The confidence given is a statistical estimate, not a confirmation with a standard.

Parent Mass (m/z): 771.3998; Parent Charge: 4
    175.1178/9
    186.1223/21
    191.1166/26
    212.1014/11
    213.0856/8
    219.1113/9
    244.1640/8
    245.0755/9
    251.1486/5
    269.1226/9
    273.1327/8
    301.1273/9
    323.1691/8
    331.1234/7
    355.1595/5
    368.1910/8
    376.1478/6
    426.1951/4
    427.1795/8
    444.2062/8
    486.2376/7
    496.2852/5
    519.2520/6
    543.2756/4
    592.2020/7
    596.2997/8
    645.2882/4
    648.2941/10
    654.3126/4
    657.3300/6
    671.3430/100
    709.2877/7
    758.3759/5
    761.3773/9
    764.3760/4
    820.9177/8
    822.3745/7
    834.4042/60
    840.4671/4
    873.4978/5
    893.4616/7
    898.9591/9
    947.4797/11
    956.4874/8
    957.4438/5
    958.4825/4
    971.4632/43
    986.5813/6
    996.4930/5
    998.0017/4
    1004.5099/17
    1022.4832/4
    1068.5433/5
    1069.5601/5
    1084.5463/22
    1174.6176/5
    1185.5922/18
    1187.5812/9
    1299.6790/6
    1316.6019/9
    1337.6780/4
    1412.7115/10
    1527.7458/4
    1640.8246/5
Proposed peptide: AFGKDEISVKPNGVLDNLTLHYPNE[Methyl]AAR
Est. probability: 0.85
Modifications: methylation on E25
Chemical formula: C137H216N38O43
Calculated monoisotopic mass: 3081.5883 Da
Error: -5.9 ppm
Share of listed intensity explained: 73%
Cleavages seen: 16 of 27
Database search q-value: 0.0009
From protein: Multifunctional fusion protein (fabZ, A5FFU1)
Protein positions: 235-262
Species: Flavobacterium johnsoniae
Neutral mass: 3081.570 Da
Order taken from the database: A1-F2, G3-D5, S8-V9, P11-N12, G13-V14, N17-L18, P23-A27
Peak annotations: y1 +R = 175.1178; y6 = 671.3430; y7 +Y = 834.4042; y8 +H = 971.4632; y8(2+) = 486.2376; y9 +L = 1084.5463; y10 +T = 1185.5922; y12 +NL = 1412.7115; y13 +D = 1527.7458; y13(2+) = 764.3760; y14 +L = 1640.8246; y14(2+) = 820.9177; y16(2+) +GV = 898.9591; y18(2+) +PN = 1004.5099; b2 +AF = 219.1113; b5 +GKD = 519.2520; b6 +E = 648.2941; b7 +I = 761.3773; b9 +SV = 947.4797; y6-NH3 = 654.3126; a2 = 191.1166; internal GK = 186.1223; internal PN = 212.1014; internal DE = 245.0755; internal LH = 251.1486; internal PNG = 269.1226; internal HY-CO = 273.1327; internal HY = 301.1273; internal PNE[Methyl] = 355.1595; internal PNGV = 368.1910; internal PNE[Methyl]A = 426.1951; internal DNLT = 444.2062; internal PNGVLD = 596.2997

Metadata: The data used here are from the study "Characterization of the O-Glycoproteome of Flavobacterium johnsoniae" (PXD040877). The analysed material came from Flavobacterium johnsoniae UW101. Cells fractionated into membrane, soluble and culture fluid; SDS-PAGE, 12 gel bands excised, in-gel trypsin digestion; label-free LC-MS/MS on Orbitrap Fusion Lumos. Conditions of this sample: strain: UW101; material: soluble fraction; extract: SDS-PAGE gel bands, trypsin digest. For digestion, trypsin was used. Acquisition was done on Orbitrap Fusion Lumos.